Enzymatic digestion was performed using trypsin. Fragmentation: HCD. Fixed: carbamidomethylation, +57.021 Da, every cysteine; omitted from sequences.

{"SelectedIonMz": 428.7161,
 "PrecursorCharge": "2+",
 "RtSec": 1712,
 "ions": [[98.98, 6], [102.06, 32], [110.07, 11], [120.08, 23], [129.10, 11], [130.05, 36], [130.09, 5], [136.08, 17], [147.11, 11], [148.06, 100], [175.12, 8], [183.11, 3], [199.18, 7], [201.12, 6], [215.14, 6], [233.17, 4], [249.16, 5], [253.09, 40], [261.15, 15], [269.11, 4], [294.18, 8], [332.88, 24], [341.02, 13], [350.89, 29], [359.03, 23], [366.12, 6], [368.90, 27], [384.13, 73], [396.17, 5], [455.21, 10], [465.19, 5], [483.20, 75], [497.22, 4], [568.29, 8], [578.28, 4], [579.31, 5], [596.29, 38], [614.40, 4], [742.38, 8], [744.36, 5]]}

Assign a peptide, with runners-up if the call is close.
{"DHMVLLE": "98%"}

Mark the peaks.
y1 (148.06); b4 (483.20); b3 (384.13); b2 (253.09); b5 (596.29); y1-18 (130.05); imm E (102.06); y2 (261.15); imm H (110.07); a4 (455.21); a5 (568.29); b3-18 (366.12); b4-18 (465.19); b5-18 (578.28); HM internal (269.11)

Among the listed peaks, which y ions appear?
y1 and y2.

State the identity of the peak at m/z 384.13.
The annotation at m/z 384.13 is b3, which stands for the first 3 residues (DHM), charge 1+.

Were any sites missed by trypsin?
No.